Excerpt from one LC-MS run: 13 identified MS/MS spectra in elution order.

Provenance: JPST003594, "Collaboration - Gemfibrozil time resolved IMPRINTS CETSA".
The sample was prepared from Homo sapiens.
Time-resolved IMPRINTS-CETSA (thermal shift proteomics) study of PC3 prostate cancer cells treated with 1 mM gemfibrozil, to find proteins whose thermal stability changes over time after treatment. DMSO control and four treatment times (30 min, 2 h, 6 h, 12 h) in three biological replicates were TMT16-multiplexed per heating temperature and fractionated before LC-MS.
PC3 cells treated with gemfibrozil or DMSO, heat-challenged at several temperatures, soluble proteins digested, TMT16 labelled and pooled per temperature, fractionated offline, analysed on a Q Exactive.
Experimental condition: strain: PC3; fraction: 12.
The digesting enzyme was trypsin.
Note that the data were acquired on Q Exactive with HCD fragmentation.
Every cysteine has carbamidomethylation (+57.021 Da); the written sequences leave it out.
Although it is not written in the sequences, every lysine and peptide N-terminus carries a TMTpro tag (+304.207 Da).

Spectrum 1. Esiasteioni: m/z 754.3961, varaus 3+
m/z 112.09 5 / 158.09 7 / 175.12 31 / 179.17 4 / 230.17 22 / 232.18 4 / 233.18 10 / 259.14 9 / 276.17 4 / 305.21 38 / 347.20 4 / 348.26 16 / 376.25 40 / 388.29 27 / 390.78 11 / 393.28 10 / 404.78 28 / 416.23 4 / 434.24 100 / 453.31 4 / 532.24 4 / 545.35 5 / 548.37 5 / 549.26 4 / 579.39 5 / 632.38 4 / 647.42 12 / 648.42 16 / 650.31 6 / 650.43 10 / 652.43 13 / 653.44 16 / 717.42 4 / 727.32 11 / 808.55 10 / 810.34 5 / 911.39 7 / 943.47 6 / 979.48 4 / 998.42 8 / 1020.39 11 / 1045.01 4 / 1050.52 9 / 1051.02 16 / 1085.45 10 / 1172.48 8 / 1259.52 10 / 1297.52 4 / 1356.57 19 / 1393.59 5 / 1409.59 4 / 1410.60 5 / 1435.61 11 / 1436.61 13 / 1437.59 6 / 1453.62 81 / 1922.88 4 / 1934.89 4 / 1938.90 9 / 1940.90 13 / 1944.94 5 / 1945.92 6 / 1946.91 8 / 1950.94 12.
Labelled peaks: 175.12 is y1, 276.17 is y2, 347.20 is y3, 434.24 is y4, 549.26 is y5, 650.31 is y6, 810.34 is y7, 911.39 is y8, 998.42 is y9, 1085.45 is y10, 1172.48 is y11, 1259.52 is y12, 1356.57 is y13, 1453.62 is y14, 727.32 is y14 2+, 943.47 is y15 2+, 376.25 is b1, 808.55 is b2, 404.78 is b2 2+, 453.31 is b3 2+, 545.35 is b5 2+, 632.38 is b7 2+, 158.09 is y1-NH3, 259.14 is y2-NH3, 416.23 is y4-H2O, 532.24 is y5-NH3, 1435.61 is y14-H2O, 717.42 is b9-H2O 2+, 348.26 is a1, 112.09 is immonium R-NH3, 305.21 is cleaved tag, 1436.61 is y14-H2O 13C
Potential peptides:
#1 AKPPSSSSTCTDSATR	secure, 99%
Calculated monoisotopic mass: 2260.1615 Da
Precursor mass error: +2.2 ppm
Protein: Dysbindin (DTNBP1, Q96EV8)
Neutral mass: 2260.166 Da

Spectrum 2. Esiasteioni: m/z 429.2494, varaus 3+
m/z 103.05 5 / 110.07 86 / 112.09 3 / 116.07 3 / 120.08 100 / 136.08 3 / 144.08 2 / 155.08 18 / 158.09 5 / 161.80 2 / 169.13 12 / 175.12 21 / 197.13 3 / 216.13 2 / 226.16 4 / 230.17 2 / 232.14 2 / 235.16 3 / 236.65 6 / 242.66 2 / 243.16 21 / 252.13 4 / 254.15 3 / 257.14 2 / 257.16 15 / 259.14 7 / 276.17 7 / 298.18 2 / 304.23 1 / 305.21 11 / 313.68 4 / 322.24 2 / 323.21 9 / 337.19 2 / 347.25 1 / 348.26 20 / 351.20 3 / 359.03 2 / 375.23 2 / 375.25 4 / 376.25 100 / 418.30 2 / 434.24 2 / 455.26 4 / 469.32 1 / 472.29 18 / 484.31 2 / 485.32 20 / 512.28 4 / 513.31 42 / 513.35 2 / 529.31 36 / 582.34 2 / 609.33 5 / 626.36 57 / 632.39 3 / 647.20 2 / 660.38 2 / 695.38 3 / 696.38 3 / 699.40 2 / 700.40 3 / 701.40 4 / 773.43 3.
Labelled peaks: 175.12 is y1, 276.17 is y2, 375.23 is y3, 472.29 is y4, 236.65 is y4 2+, 529.31 is y5, 626.36 is y6, 313.68 is y6 2+, 773.43 is y7, 376.25 is b1, 513.31 is b2, 257.16 is b2 2+, 660.38 is b3, 158.09 is y1-NH3, 259.14 is y2-NH3, 455.26 is y4-NH3, 512.28 is y5-NH3, 609.33 is y6-NH3, 348.26 is a1, 485.32 is a2, 632.39 is a3, 155.08 is internal-PG, 169.13 is internal-PV-CO, 197.13 is internal-PV, 252.13 is internal-PGP, 254.15 is internal-GPV, 298.18 is internal-PVT, 351.20 is internal-PGPV, 110.07 is immonium H, 112.09 is immonium R-NH3, 120.08 is immonium F, 305.21 is cleaved tag
Potential peptides:
#1 AHFPGPVTR	secure, 99%
Calculated monoisotopic mass: 1284.7263 Da
Precursor mass error: +0.0 ppm
Protein: Immunity-related GTPase family Q protein (IRGQ, Q8WZA9)
Neutral mass: 1284.726 Da

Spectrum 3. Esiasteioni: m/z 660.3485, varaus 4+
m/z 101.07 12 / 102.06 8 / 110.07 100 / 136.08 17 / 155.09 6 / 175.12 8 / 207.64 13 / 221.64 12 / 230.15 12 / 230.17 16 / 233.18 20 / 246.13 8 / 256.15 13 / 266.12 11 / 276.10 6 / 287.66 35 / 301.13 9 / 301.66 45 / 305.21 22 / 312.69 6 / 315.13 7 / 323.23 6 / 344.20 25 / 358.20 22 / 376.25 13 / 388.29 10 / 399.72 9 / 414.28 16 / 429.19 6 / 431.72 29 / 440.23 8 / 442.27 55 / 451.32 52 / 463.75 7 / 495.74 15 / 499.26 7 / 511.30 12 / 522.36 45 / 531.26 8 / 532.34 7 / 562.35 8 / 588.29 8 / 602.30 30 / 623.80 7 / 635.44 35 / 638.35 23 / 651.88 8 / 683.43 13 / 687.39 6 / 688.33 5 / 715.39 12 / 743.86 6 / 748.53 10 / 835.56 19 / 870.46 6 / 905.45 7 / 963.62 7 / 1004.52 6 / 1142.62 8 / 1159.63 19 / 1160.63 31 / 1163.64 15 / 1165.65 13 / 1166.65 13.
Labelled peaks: 451.32 is y1, 522.36 is y2, 635.44 is y3, 748.53 is y4, 835.56 is y5, 963.62 is y6, 442.27 is b1, 221.64 is b1 2+, 602.30 is b2, 301.66 is b2 2+, 715.39 is b3, 358.20 is b3 2+, 431.72 is b4 2+, 495.74 is b5 2+, 531.26 is b6 2+, 588.29 is b7 2+, 623.80 is b8 2+, 688.33 is b9 2+, 414.28 is a1, 687.39 is a3, 266.12 is internal-HQ, 276.10 is internal-M(ox)Q, 301.13 is internal-YH, 315.13 is internal-NAE, 429.19 is internal-YHQ, 101.07 is immonium Q, 102.06 is immonium E, 110.07 is immonium H, 136.08 is immonium Y, 305.21 is cleaved tag
Potential peptides:
#1 HCIM(ox)QANAEYHQSILAK	secure, 99%
Calculated monoisotopic mass: 2637.3653 Da
Precursor mass error: -0.1 ppm
Protein: Programmed cell death 6-interacting protein (PDCD6IP, Q8WUM4)
Neutral mass: 2637.365 Da

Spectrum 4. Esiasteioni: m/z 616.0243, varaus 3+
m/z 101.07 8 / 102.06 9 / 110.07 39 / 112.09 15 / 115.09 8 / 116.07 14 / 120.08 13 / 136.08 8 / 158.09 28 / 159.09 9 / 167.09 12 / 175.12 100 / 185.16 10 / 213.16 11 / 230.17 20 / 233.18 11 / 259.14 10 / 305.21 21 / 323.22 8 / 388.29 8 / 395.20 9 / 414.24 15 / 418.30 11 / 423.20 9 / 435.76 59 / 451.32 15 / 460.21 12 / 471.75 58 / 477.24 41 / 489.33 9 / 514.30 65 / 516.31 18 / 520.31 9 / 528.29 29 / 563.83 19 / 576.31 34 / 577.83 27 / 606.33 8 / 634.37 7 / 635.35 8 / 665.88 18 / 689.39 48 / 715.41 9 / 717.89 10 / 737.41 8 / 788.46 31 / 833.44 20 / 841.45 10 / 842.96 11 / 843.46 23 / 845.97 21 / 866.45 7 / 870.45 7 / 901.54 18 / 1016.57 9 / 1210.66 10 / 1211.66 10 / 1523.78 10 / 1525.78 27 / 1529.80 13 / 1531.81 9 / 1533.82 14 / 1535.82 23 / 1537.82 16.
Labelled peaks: 175.12 is y1, 516.31 is y4, 833.44 is y7, 665.88 is b6 2+, 715.41 is b7 2+, 158.09 is y1-NH3, 102.06 is immonium E, 112.09 is immonium R-NH3, 120.08 is immonium F, 305.21 is cleaved tag
Potential peptides:
#1 FKETSEVLER	probable, 90%
Calculated monoisotopic mass: 1845.0493 Da
Precursor mass error: +1.0 ppm
Protein: Phosphatase and actin regulator 4 (PHACTR4, Q8IZ21)
Neutral mass: 1845.051 Da

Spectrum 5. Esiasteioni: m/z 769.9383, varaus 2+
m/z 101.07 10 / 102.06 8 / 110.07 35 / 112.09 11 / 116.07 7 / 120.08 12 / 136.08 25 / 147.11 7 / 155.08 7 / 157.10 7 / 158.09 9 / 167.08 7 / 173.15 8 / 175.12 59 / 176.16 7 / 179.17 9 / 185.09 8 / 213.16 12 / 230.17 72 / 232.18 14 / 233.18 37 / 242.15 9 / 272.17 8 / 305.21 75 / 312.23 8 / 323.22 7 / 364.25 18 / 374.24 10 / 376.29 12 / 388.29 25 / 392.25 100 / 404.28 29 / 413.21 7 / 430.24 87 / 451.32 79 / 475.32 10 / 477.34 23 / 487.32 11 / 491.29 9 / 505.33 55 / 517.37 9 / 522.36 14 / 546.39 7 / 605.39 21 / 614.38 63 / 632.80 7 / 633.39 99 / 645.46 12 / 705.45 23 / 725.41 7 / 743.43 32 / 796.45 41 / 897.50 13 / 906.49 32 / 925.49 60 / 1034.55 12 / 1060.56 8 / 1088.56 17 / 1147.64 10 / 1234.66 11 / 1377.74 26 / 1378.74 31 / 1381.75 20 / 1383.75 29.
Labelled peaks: 451.32 is y1, 614.38 is y2, 743.43 is y3, 906.49 is y4, 1034.55 is y5, 1147.64 is y6, 392.25 is b1, 505.33 is b2, 633.39 is b3, 796.45 is b4, 925.49 is b5, 1088.56 is b6, 725.41 is y3-H2O, 487.32 is b2-H2O, 364.25 is a1, 477.34 is a2, 605.39 is a3, 897.50 is a5, 1060.56 is a6, 242.15 is internal-LQ, 101.07 is immonium Q, 102.06 is immonium E, 136.08 is immonium Y, 305.21 is cleaved tag
Potential peptides:
#1 SLQYEYK	secure, 99%
Calculated monoisotopic mass: 1537.8637 Da
Precursor mass error: -1.1 ppm
Protein: U5 small nuclear ribonucleoprotein 200 kDa helicase (SNRNP200, O75643)
Neutral mass: 1537.862 Da

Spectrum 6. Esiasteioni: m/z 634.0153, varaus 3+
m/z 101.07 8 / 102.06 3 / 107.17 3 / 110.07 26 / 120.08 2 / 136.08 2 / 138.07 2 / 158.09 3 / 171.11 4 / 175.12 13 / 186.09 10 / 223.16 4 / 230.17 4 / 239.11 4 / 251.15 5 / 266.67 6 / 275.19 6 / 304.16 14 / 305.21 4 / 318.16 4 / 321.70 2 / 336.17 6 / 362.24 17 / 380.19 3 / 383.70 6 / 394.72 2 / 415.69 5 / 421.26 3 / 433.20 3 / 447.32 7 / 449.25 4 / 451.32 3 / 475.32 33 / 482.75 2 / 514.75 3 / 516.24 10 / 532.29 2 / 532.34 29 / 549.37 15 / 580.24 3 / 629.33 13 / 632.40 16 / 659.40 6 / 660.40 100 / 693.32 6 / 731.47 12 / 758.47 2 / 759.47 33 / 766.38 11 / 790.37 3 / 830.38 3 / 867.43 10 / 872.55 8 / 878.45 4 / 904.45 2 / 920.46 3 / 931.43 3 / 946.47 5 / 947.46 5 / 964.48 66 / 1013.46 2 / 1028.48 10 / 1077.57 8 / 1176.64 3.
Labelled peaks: 175.12 is y1, 304.16 is y2, 433.20 is y3, 580.24 is y4, 693.32 is y5, 830.38 is y6, 415.69 is y6 2+, 931.43 is y7, 1028.48 is y8, 514.75 is y8 2+, 362.24 is b1, 475.32 is b2, 532.34 is b3, 660.40 is b4, 759.47 is b5, 872.55 is b6, 158.09 is y1-NH3, 516.24 is y4-CH4SO, 629.33 is y5-CH4SO, 766.38 is y6-CH4SO, 383.70 is y6-CH4SO 2+, 867.43 is y7-CH4SO, 964.48 is y8-CH4SO, 482.75 is y8-CH4SO 2+, 1077.57 is y9-CH4SO, 1176.64 is y10-CH4SO, 447.32 is a2, 632.40 is a4, 731.47 is a5, 171.11 is internal-IG, 186.09 is internal-GQ, 223.16 is internal-HL-CO, 239.11 is internal-TH, 251.15 is internal-HL, 318.16 is internal-PTH-H2O, 336.17 is internal-PTH, 449.25 is internal-LPTH, 101.07 is immonium Q, 102.06 is immonium E, 110.07 is immonium H, 305.21 is cleaved tag
Potential peptides:
#1 GIGQVLPTHLM(ox)EER	secure, 99%
Calculated monoisotopic mass: 1899.0209 Da
Precursor mass error: +1.7 ppm
Protein: Focal adhesion kinase 1 (PTK2, Q05397)
Neutral mass: 1899.024 Da

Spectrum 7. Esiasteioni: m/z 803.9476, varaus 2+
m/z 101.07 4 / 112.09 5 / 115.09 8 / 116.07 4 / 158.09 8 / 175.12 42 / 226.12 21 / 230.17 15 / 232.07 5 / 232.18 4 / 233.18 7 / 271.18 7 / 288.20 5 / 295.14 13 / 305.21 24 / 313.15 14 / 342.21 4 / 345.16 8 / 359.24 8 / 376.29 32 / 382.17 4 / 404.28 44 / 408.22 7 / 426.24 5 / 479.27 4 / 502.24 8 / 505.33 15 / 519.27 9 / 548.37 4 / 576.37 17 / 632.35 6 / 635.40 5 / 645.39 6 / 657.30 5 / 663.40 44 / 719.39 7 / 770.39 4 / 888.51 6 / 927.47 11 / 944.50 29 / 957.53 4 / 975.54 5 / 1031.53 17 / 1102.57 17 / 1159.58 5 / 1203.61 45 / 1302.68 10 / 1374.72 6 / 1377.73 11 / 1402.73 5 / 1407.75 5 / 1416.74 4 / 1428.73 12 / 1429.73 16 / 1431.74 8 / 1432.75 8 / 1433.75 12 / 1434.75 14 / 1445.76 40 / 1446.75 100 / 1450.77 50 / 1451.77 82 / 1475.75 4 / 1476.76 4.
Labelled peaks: 175.12 is y1, 288.20 is y2, 359.24 is y3, 519.27 is y4, 632.35 is y5, 719.39 is y6, 944.50 is y8, 1031.53 is y9, 1102.57 is y10, 1203.61 is y11, 404.28 is b1, 505.33 is b2, 576.37 is b3, 663.40 is b4, 888.51 is b6, 975.54 is b7, 158.09 is y1-NH3, 271.18 is y2-NH3, 342.21 is y3-NH3, 502.24 is y4-NH3, 927.47 is y8-NH3, 645.39 is b4-H2O, 957.53 is b7-H2O, 376.29 is a1, 548.37 is a3, 635.40 is a4, 226.12 is internal-PQ, 232.07 is internal-CA, 295.14 is internal-SPQ-H2O, 313.15 is internal-SPQ, 345.16 is internal-LCA, 426.24 is internal-PQSL, 657.30 is internal-PQSLCA, 101.07 is immonium Q, 112.09 is immonium R-NH3, 305.21 is cleaved tag
Potential peptides:
#1 VTASPQSLCALR	secure, 99%
Calculated monoisotopic mass: 1605.8833 Da
Precursor mass error: -1.7 ppm
Protein: Alpha-2-macroglobulin (A2M, Q7SIH1)
Neutral mass: 1605.881 Da

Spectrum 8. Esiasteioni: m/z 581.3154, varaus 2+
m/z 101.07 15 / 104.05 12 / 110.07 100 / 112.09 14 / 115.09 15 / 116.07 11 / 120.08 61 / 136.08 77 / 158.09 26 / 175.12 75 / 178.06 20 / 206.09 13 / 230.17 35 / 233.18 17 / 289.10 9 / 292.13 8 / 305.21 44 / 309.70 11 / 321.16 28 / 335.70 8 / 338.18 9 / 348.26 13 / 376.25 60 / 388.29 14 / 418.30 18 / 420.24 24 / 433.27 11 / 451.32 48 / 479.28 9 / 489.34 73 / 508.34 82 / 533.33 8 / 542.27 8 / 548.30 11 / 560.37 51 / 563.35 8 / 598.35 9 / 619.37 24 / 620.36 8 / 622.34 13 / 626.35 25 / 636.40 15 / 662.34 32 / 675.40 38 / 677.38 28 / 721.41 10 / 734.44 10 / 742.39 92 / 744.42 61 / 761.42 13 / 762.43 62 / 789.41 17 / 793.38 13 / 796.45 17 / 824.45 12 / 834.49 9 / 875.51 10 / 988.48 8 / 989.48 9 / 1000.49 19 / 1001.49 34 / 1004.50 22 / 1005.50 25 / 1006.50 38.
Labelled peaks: 175.12 is y1, 338.18 is y2, 542.27 is y4, 742.39 is y6, 420.24 is b1, 533.33 is b2, 620.36 is b3, 677.38 is b4, 824.45 is b5, 158.09 is y1-NH3, 321.16 is y2-NH3, 796.45 is a5, 292.13 is internal-SGF, 112.09 is immonium R-NH3, 120.08 is immonium F, 136.08 is immonium Y, 305.21 is cleaved tag
Potential peptides:
#1 DLSGFYR	secure, 99%
Calculated monoisotopic mass: 1160.6151 Da
Precursor mass error: +1.0 ppm
Protein: Nuclear speckle splicing regulatory protein 1 (NSRP1, Q9H0G5)
Neutral mass: 1160.616 Da

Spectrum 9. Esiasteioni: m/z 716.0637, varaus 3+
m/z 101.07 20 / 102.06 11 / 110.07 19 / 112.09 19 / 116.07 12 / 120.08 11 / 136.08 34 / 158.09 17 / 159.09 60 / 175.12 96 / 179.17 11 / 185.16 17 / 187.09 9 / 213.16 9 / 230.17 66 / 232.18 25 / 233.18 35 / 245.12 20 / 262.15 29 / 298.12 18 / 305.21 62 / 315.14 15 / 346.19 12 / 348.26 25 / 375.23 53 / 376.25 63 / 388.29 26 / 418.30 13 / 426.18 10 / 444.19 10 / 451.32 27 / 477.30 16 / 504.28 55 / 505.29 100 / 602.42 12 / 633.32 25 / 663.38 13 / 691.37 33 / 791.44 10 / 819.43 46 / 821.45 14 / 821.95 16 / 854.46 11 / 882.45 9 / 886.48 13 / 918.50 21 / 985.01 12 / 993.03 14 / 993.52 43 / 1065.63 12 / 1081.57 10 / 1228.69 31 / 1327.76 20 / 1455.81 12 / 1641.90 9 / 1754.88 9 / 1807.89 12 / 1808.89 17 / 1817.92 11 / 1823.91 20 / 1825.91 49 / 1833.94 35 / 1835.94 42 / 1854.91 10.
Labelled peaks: 175.12 is y1, 262.15 is y2, 375.23 is y3, 504.28 is y4, 633.32 is y5, 1065.63 is y6, 1228.69 is y7, 1327.76 is y8, 1455.81 is y9, 1641.90 is y10, 821.45 is y10 2+, 376.25 is b1, 505.29 is b2, 691.37 is b3, 819.43 is b4, 918.50 is b5, 1081.57 is b6, 821.95 is b8 2+, 886.48 is b9 2+, 158.09 is y1-NH3, 245.12 is y2-NH3, 348.26 is a1, 477.30 is a2, 663.38 is a3, 791.44 is a4, 315.14 is internal-WQ, 426.18 is internal-EWQ-H2O, 444.19 is internal-EWQ, 854.46 is internal-YKEE, 101.07 is immonium Q, 102.06 is immonium E, 112.09 is immonium R-NH3, 136.08 is immonium Y, 159.09 is immonium W, 305.21 is cleaved tag
Potential peptides:
#1 AEWQVYKEEISR	secure, 99%
Calculated monoisotopic mass: 2145.1715 Da
Precursor mass error: -1.1 ppm
Protein: Transcription factor A, mitochondrial (TFAM, Q00059)
Neutral mass: 2145.169 Da

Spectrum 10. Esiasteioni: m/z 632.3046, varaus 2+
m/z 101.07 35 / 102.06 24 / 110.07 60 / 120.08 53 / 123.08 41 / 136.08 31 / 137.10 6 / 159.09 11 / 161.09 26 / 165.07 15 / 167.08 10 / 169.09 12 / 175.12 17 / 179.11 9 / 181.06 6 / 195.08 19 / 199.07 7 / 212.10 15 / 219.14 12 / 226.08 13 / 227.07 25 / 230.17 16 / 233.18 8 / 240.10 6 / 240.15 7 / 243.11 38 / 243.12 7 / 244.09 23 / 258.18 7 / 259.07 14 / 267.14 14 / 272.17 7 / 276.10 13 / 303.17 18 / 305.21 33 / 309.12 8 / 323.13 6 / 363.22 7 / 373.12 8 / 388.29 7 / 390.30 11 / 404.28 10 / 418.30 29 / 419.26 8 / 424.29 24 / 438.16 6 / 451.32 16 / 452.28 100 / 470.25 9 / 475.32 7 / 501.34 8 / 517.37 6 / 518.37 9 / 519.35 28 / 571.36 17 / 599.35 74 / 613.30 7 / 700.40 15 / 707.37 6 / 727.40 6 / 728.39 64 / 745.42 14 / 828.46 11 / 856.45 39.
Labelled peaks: 452.28 is b1, 599.35 is b2, 728.39 is b3, 856.45 is b4, 243.11 is y2-H2O, 244.09 is y2-NH3, 424.29 is a1, 571.36 is a2, 700.40 is a3, 828.46 is a4, 101.07 is immonium Q, 102.06 is immonium E, 120.08 is immonium F, 305.21 is cleaved tag
Potential peptides:
#1 FFEQM(ox)QN	probable, 90%
Calculated monoisotopic mass: 1262.5926 Da
Precursor mass error: +1.6 ppm
Protein: Amyloid-beta precursor protein (APP, P05067)
Neutral mass: 1262.595 Da

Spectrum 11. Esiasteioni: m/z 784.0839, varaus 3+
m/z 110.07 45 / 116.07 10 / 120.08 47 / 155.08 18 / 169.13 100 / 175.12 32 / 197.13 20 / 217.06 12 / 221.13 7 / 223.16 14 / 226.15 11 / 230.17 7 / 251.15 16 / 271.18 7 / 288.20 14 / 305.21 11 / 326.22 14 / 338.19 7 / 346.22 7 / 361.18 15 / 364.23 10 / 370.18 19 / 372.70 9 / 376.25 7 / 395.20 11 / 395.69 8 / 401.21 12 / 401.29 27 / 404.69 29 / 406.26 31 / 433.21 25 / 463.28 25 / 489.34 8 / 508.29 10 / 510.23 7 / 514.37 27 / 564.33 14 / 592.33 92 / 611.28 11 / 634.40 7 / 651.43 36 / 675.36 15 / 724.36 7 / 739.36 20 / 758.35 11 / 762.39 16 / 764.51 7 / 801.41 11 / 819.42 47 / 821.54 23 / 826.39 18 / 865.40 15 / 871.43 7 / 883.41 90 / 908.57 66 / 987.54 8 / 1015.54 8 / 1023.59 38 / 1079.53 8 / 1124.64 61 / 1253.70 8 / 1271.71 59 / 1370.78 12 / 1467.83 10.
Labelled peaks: 175.12 is y1, 288.20 is y2, 401.29 is y3, 514.37 is y4, 651.43 is y5, 326.22 is y5 2+, 764.51 is y6, 821.54 is y7, 908.57 is y8, 1023.59 is y9, 1124.64 is y10, 1271.71 is y11, 1370.78 is y12, 1467.83 is y13, 406.26 is b1, 463.28 is b2, 592.33 is b3, 739.36 is b4, 826.39 is b5, 883.41 is b6, 1079.53 is b8, 271.18 is y2-NH3, 634.40 is y5-NH3, 1253.70 is y11-H2O, 675.36 is b4-CH4SO, 762.39 is b5-CH4SO, 819.42 is b6-CH4SO, 865.40 is b6-H2O, 1015.54 is b8-CH4SO, 564.33 is a3, 155.08 is internal-GP, 169.13 is internal-PV-CO, 197.13 is internal-PV, 223.16 is internal-IH-CO, 251.15 is internal-IH, 364.23 is internal-IHI, 395.20 is internal-SGIH, 110.07 is immonium H, 120.08 is immonium F, 305.21 is cleaved tag
Potential peptides:
#1 TGEM(ox)SGPVFTDSGIHIILR	secure, 99%
Calculated monoisotopic mass: 2349.2323 Da
Precursor mass error: -1.0 ppm
Protein: Peptidyl-prolyl cis-trans isomerase NIMA-interacting 1 (PIN1, Q13526)
Neutral mass: 2349.230 Da

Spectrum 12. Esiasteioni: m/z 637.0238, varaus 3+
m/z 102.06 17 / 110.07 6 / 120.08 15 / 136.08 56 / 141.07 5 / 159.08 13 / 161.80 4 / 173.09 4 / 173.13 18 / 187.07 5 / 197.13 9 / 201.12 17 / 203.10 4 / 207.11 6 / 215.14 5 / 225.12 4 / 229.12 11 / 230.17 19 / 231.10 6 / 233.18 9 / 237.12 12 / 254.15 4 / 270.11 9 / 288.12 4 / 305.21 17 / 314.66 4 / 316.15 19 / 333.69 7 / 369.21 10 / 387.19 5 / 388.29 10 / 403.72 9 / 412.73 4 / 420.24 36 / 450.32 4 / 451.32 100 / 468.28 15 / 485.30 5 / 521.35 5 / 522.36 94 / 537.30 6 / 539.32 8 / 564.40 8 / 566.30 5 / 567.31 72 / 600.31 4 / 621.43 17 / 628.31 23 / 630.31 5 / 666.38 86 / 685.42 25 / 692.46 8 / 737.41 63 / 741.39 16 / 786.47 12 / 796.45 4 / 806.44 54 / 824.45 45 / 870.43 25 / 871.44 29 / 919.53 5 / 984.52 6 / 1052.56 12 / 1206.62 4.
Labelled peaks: 451.32 is y1, 522.36 is y2, 685.42 is y3, 786.47 is y4, 420.24 is b1, 567.31 is b2, 666.38 is b3, 737.41 is b4, 824.45 is b5, 1052.56 is b7, 806.44 is b5-H2O, 919.53 is b6-H2O, 1206.62 is b9-H2O, 539.32 is a2, 796.45 is a5, 141.07 is internal-AS-H2O, 159.08 is internal-AS, 173.09 is internal-AT, 173.13 is internal-SI-CO, 187.07 is internal-DA, 201.12 is internal-SI, 229.12 is internal-ID, 270.11 is internal-DAT-H2O, 288.12 is internal-DAT, 316.15 is internal-SID, 387.19 is internal-ASID, 120.08 is immonium F, 136.08 is immonium Y, 305.21 is cleaved tag
Potential peptides:
#1 DFVASIDATYAK	secure, 99%
Calculated monoisotopic mass: 1908.0490 Da
Precursor mass error: +0.3 ppm
Protein: DNA replication licensing factor MCM3 (MCM3, P25205)
Neutral mass: 1908.050 Da

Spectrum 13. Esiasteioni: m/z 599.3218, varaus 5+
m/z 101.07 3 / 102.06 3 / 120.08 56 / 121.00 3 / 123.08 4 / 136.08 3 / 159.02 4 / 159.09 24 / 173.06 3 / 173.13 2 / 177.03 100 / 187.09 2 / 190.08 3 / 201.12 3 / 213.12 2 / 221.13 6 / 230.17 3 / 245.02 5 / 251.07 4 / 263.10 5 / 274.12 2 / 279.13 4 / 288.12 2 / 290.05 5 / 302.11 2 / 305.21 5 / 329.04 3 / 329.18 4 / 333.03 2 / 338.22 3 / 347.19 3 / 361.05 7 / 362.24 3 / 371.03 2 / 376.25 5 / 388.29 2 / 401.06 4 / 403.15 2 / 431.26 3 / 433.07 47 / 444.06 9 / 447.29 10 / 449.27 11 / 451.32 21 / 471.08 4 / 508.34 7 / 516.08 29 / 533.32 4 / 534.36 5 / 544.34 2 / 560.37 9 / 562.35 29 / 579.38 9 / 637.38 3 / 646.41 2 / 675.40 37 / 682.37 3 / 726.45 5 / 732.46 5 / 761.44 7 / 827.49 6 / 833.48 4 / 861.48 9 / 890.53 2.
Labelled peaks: 451.32 is y1, 579.38 is y2, 726.45 is y3, 827.49 is y4, 362.24 is b1, 449.27 is b2, 562.35 is b3, 732.46 is b5, 431.26 is b2-H2O, 544.34 is b3-H2O, 534.36 is a3, 288.12 is internal-SEA, 403.15 is internal-ADSE, 101.07 is immonium Q, 102.06 is immonium E, 120.08 is immonium F, 305.21 is cleaved tag
Potential peptides:
#1 GSLLGCSIDITSAADSEAITFQK	probable, 90%
Calculated monoisotopic mass: 2991.5720 Da
Precursor mass error: +0.2 ppm
Protein: Calpain-2 catalytic subunit (CAPN2, P17655)
Neutral mass: 2991.573 Da